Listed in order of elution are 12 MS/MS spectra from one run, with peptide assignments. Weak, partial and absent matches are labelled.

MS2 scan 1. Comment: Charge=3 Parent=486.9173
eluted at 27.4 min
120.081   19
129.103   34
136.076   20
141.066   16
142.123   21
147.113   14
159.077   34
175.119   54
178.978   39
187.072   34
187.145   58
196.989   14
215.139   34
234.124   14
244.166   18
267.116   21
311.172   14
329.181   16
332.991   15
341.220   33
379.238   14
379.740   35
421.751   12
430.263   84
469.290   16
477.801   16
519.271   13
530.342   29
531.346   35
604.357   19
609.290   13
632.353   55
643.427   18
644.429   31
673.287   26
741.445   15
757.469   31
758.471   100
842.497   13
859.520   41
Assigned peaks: nothing assigned
Candidates, best first: no reliable match

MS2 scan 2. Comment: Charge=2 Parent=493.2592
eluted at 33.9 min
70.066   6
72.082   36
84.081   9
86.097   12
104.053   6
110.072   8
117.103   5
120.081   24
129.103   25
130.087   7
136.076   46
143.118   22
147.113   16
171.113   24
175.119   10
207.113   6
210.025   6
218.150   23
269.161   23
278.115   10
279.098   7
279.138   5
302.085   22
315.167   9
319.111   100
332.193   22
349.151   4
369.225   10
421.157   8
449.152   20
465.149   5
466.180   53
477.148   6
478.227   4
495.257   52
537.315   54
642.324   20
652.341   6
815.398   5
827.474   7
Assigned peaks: 175.119 y1 +R | 369.225 y3 +PP | 537.315 y5 +PA | 269.161 y5²⁺ | 652.341 y6 +D | 815.398 y7 +Y | 171.113 b2 +VA | 143.118 a2 | 70.066 P immonium | 72.082 V immonium | 136.076 Y immonium
Candidates, best first:
1. VAYDPAPPR [very high, 99%]
Theoretical neutral mass: 984.5029 Da
Order not shown by the fragments: V1-A2, P5-A6

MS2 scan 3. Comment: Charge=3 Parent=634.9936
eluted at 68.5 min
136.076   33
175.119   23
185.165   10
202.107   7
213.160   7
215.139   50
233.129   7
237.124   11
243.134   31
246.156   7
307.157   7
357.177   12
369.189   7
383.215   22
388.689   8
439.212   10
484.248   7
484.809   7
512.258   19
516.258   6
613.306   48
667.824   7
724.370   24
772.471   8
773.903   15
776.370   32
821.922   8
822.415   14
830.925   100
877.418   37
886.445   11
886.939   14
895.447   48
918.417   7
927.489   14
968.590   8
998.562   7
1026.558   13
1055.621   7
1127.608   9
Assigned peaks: 175.119 y1 +R | 246.156 y2 +A | 383.215 y3 +H | 512.258 y4 +E | 613.306 y5 +T | 307.157 y5²⁺ | 776.370 y6 +Y | 388.689 y6²⁺ | 877.418 y7 +T | 439.212 y7²⁺ | 667.824 y11²⁺ | 724.370 y12²⁺ +I | 773.903 y13²⁺ +V | 830.925 y14²⁺ +N | 895.447 y15²⁺ +E | 243.134 b2 +LE | 357.177 b3 +N | 927.489 b8 | 1026.558 b9 +V | 1127.608 b10 +T | 821.922 y14-H2O²⁺ | 822.415 y14-NH3²⁺ | 886.445 y15-H2O²⁺ | 886.939 y15-NH3²⁺ | 215.139 a2 | 998.562 a9 | 185.165 int VI-CO | 213.160 int VI | 136.076 Y immonium
Candidates, best first:
1. LENVIRDSVTYTEHAR [very high, 99%]
Theoretical neutral mass: 1901.9595 Da
Order not shown by the fragments: R6-S8

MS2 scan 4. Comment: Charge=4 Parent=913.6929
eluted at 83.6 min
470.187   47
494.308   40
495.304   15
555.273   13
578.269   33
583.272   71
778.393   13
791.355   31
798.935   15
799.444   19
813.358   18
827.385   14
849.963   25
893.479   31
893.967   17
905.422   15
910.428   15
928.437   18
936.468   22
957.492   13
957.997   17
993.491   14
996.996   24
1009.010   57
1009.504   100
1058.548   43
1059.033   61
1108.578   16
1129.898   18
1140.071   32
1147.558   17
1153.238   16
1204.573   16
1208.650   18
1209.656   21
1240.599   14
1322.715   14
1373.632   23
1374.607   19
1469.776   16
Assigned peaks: 494.308 y4 | 1208.650 y10 | 798.935 y14²⁺ | 957.492 y17²⁺ +EST | 1009.010 y18²⁺ +C | 1058.548 y19²⁺ +V | 1140.071 y20²⁺ +Y | 1204.573 y21²⁺ +E | 1147.558 y31³⁺ | 470.187 b4 | 583.272 b5 +I | 827.385 b7 +PF | 928.437 b8 +T | 1373.632 b13 | 910.428 b8-H2O | 555.273 a5 | 957.997 y17²⁺ 13C | 1009.504 y18²⁺ 13C | 1209.656 y10 13C
Candidates, best first:
1. NPEEIPFTSTGAEYVCESTGAFLTEEKVQPHLK [high, 90%]
Theoretical neutral mass: 3650.7450 Da
Order not shown by the fragments: N1-P2, P6-F7, S9-A12, E17-T19, G20-L23, T24-Q29, P30-K33

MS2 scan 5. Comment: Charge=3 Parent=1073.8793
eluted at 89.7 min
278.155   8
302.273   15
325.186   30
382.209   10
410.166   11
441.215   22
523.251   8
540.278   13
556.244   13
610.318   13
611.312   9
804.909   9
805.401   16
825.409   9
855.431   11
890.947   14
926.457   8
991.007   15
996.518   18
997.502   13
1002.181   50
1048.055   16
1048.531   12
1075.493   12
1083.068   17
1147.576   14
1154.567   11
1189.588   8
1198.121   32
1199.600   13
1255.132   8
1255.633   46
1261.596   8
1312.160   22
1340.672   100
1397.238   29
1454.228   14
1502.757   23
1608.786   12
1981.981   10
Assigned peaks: 278.155 y2 +MK | 441.215 y3 +Y | 556.244 y4 +D | 1154.567 y10 | 1608.786 y14 | 804.909 y14²⁺ | 855.431 y15²⁺ +T | 890.947 y16²⁺ +A | 991.007 y18²⁺ +SL | 1083.068 y20²⁺ +AL | 1255.633 y23²⁺ +DTE | 1312.160 y24²⁺ +L | 1340.672 y25²⁺ +G | 1397.238 y26²⁺ +L | 1454.228 y27²⁺ +N | 1502.757 y28²⁺ +P | 1002.181 y28³⁺ | 540.278 b5 | 825.409 b8 +GLD | 926.457 b9 +T | 1147.576 b22²⁺ | 1198.121 b23²⁺ +T | 410.166 b4-NH3 | 523.251 b5-NH3 | 1189.588 b23-NH3²⁺ | 325.186 int PNL | 382.209 int PNLG | 610.318 int PNLGLD
Candidates, best first:
1. TNPNLGLDTEALSLATPSRNN[Deamidated]ITGLVDYMK [moderate, 65%]
2. TNPNLGLDTEALSLATPSRN[Deamidated]NITGLVDYMK [very low, 30%]

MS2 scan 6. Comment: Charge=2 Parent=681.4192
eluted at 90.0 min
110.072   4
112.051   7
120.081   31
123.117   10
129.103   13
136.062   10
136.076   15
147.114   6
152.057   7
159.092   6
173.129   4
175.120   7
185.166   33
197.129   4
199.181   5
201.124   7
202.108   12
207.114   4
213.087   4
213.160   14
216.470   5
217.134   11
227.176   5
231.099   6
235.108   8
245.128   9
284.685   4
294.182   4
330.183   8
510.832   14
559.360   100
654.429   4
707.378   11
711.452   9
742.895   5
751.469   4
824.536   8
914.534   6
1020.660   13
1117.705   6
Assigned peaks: 175.120 y1 +R | 654.429 y6 | 711.452 y7 +G | 824.536 y8 +L | 1020.660 y10 +PV | 510.832 y10²⁺ | 1117.705 y11 +P | 559.360 y11²⁺ | 245.128 b2 +PF | 217.134 a2 | 185.166 int VL-CO | 197.129 int PV | 213.160 int VL | 294.182 int PPV | 120.081 F immonium
Candidates, best first:
1. PFPPVLGPLVLGR [very high, 99%]
Theoretical neutral mass: 1360.8231 Da
Order not shown by the fragments: P1-F2, P4-V5, P8-G12

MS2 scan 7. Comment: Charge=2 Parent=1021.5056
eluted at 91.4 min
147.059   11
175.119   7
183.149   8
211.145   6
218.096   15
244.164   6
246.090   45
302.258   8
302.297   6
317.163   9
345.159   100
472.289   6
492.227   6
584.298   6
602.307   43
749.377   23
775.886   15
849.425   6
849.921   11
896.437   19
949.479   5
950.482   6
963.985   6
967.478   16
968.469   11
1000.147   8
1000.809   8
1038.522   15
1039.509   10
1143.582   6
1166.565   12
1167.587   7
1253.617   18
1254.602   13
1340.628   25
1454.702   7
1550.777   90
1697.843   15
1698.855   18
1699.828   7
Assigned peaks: 175.119 y1 +R | 602.307 y5 | 749.377 y6 +F | 896.437 y7 +F | 967.478 y8 +A | 1038.522 y9 +A | 1166.565 y10 +Q | 1253.617 y11 +S | 1340.628 y12 +S | 1550.777 y14 +PL | 775.886 y14²⁺ | 1697.843 y15 +F | 849.425 y15²⁺ | 246.090 b2 +C[Propionamide]A | 345.159 b3 +V | 492.227 b4 +F | 147.059 a1 | 218.096 a2 | 317.163 a3 | 183.149 int PL-CO | 211.145 int PL | 584.298 int PLSSQA | 849.921 y15²⁺ 13C | 1698.855 y15 13C
Candidates, best first:
1. C[Propionamide]AVFPLSSQAAFFPLC[Carbamidomethyl]GR [moderate, 75%]

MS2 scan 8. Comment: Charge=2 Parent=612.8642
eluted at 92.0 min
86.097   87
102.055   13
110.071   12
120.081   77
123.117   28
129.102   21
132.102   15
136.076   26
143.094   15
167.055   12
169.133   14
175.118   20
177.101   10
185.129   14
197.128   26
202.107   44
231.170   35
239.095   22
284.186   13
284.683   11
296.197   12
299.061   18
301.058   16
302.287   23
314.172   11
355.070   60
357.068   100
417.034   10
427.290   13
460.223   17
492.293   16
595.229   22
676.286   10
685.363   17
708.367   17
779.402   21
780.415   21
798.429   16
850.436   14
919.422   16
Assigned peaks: 132.102 y1 +L | 231.170 y2 +V | 427.290 y4 +PV | 185.129 b2 +LA | 314.172 b3 +E | 798.429 b9 | 296.197 int PVV | 86.097 L/I immonium | 102.055 E immonium
Candidates, best first:
1. LAEVGAGSLPVVL [high, 90%]
Theoretical neutral mass: 1223.7125 Da
Order not shown by the fragments: L1-A2, V4-L9, P10-V11

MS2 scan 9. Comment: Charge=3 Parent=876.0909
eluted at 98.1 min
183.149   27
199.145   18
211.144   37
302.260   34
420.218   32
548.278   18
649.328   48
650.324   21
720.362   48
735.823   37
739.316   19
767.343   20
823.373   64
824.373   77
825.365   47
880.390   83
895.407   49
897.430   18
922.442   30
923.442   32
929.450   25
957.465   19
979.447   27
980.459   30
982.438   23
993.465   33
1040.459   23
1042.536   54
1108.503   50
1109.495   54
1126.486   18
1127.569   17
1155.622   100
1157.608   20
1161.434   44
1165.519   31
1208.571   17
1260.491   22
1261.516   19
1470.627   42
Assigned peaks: 739.316 y6 | 1161.434 y9 +DC[Carbamidomethyl]F | 1260.491 y10 +V | 1470.627 y12 +PL | 735.823 y12²⁺ | 199.145 b2 +VV | 929.450 b8 | 1042.536 b9 +L | 1155.622 b10 +I | 897.430 y15-H2O²⁺
Candidates, best first:
1. VVVDNMRDLIPLVDC[Carbamidomethyl]FTEC[Carbamidomethyl]MAK at M+1 [high, 90%]
Theoretical neutral mass: 2624.2471 Da
Order not shown by the fragments: V3-D8, P11-L12, D14-F16, T17-K22

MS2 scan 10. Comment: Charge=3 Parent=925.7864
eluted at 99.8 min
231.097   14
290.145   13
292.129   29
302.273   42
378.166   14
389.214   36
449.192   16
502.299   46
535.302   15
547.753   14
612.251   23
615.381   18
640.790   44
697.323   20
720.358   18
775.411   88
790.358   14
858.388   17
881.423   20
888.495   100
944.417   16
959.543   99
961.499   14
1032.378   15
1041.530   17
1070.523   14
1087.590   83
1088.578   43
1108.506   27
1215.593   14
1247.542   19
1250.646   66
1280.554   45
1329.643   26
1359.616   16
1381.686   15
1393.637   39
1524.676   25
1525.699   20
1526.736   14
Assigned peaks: 290.145 y2 +DR | 389.214 y3 +V | 502.299 y4 +L | 615.381 y5 +I | 775.411 y6 +C[Carbamidomethyl] | 888.495 y7 +I | 959.543 y8 +A | 1087.590 y9 +Q | 1250.646 y10 +Y | 1381.686 y11 +M | 547.753 b10²⁺ | 1280.554 b12 +AD | 640.790 b12²⁺ | 1393.637 b13 +L | 697.323 b13²⁺ | 1524.676 b14 +M | 535.302 y9-H2O²⁺ | 1329.643 y23-NH3²⁺ | 231.097 int ET | 292.129 int YQ | 378.166 int FET
Candidates, best first:
1. VGFETSKTEDADLMYQAIC[Carbamidomethyl]ILVDR at M+1 [very high, 99%]
Theoretical neutral mass: 2773.3303 Da
Order not shown by the fragments: V1-D10, A11-D12, D23-R24

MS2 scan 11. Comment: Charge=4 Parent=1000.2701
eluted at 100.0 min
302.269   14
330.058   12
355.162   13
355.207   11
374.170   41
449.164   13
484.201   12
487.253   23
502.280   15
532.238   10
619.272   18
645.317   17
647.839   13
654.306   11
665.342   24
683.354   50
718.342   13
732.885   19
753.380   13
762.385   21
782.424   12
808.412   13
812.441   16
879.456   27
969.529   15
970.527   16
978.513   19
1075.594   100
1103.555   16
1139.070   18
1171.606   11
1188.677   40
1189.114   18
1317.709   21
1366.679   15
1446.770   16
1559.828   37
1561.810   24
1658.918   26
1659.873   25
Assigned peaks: 355.207 y3 +HAK | 502.280 y4 +F | 665.342 y5 +Y | 1075.594 y9 | 1188.677 y10 +L | 1317.709 y11 +E | 1559.828 y13 +NQ | 1658.918 y14 +V | 1103.555 y19²⁺ | 1139.070 y20²⁺ +A | 978.513 y35⁴⁺ | 532.238 b5 | 645.317 b6 +L | 969.529 b9 +PKV | 762.385 b14²⁺ | 970.527 b18²⁺ | 753.380 b14-H2O²⁺ | 355.162 int PQE | 374.170 int PFE | 449.164 int AFDD | 484.201 int PQEE | 487.253 int PFEL | 654.306 int PQEEAV
Candidates, best first:
1. SAPFELPKVPQEEAVVAFDDAVVNQELPTLVYFHAK [high, 90%]
Theoretical neutral mass: 3997.0513 Da
Order not shown by the fragments: A2-E5, P7-V9, P10-A14, D19-V22, N24-Q25, P28-V31, H34-K36

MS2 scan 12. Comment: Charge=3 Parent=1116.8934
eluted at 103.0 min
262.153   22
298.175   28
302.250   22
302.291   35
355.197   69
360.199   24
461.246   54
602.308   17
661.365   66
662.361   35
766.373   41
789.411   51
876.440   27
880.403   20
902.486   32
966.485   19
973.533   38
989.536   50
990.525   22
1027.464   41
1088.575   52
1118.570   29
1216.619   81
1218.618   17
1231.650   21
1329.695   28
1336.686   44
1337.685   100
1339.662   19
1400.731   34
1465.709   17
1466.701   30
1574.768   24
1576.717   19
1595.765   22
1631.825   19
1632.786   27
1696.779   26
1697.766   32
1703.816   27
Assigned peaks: 360.199 y3 +GQR | 461.246 y4 +T | 661.365 y6 +SI | 789.411 y7 +Q | 902.486 y8 +L | 973.533 y9 +A | 1088.575 y10 +D | 1216.619 y11 +Q | 1329.695 y12 +I | 1400.731 y13 +A | 876.440 b8 | 989.536 b9 +I | 1118.570 b10 +E | 1231.650 b11 +L | 1574.768 b14 +DEV
Candidates, best first:
1. DVGAKYELIELDEVDNGSAIQDALQSITGQR at M+1 [high, 90%]
Theoretical neutral mass: 3346.6529 Da
Order not shown by the fragments: D1-L8, D12-V14, D15-S18, S26-I27, G29-R31

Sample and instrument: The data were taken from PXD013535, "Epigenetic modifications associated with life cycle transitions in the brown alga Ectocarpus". Sample species: Ectocarpus siliculosus. Sample conditions: strain: Ec32; material: histones from isolated nuclei; extract: acid-extracted histones, SDS-PAGE gel band, protease digest. The protein sample was treated with trypsin for digestion. Which instrument and fragmentation? Q Exactive HF-X and HCD.